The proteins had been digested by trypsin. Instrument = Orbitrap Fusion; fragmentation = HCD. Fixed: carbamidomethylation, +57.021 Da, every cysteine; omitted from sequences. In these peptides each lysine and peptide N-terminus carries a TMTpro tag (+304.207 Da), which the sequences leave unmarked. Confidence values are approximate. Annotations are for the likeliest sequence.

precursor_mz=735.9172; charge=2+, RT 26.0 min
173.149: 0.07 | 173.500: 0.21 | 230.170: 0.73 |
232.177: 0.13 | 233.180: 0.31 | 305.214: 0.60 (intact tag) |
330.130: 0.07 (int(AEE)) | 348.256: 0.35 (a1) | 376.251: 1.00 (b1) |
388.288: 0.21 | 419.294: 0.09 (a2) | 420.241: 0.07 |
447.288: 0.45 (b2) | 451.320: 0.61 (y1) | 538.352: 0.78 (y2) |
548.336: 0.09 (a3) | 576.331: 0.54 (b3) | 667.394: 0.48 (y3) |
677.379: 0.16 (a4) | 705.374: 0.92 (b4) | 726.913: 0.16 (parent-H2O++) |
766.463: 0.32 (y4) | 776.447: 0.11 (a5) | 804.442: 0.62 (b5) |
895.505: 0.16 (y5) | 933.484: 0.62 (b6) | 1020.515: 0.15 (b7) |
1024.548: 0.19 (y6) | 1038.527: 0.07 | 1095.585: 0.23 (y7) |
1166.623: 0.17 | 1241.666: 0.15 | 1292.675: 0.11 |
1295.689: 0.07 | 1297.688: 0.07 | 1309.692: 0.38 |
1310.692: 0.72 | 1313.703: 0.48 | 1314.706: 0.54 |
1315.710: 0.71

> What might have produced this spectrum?
AAEEVESK
Confidence: 0.99